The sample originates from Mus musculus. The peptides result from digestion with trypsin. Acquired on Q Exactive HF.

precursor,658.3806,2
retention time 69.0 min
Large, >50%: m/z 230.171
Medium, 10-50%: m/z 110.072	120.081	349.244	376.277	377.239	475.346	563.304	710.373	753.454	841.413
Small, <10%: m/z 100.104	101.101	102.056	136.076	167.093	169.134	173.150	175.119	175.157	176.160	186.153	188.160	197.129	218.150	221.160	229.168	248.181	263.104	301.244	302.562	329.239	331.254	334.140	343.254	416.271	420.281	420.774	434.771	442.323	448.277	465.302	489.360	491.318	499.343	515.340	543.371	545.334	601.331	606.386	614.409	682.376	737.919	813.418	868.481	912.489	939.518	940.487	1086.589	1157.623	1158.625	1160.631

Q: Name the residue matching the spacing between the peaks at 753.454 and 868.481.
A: The spacing of 115.027 matches aspartate (D), whose residue mass is 115.027.

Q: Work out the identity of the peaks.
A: y1 +K(tmt) = 376.277, y2 +V = 475.346, y3 +M = 606.386, y4 +F = 753.454, y5 +D = 868.481, y6 +A = 939.518, b1 +(tmt)-F = 377.239, b2 +A = 448.277, b3 +D = 563.304, b4 +F = 710.373, b5 +M = 841.413, b6 +V = 940.487, a1 = 349.244, a2 = 420.281, a4 = 682.376, a5 = 813.418, a6 = 912.489, int. DF = 263.104, int. ADF = 334.140, immonium F = 120.081, intact tag = 230.171

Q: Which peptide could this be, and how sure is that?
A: (tmt)-FADFMVK(tmt)
Assignment confidence: 0.99